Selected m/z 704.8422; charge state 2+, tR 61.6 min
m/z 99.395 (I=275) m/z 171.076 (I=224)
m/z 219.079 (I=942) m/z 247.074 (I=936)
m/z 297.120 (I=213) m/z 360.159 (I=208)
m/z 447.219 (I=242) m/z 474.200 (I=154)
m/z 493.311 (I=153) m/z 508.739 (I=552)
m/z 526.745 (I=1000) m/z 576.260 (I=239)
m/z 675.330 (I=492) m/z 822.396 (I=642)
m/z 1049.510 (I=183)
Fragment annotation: y4 447.219, y5 +E 576.260, y6 +V 675.330, y7 +F 822.396, b2 +DM 247.074, b3 +L 360.159, b4 +N 474.200, a2 219.079
Sequence: DMLNLFVENEGK
Chance of being right: 0.99
PTMs: none
Formula: C61H97N15O21S
Theoretical neutral mass: 1407.6704 Da
Mass error: -0.4 ppm
Observed mass: 1407.670 Da
Stretches of unproven order: D1-M2, N9-K12

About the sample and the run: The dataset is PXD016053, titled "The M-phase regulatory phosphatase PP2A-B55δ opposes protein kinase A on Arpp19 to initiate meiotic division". The material is from Xenopus laevis. Proteins were digested with trypsin. The mass spectrometer used for acquisition was Q Exactive Plus.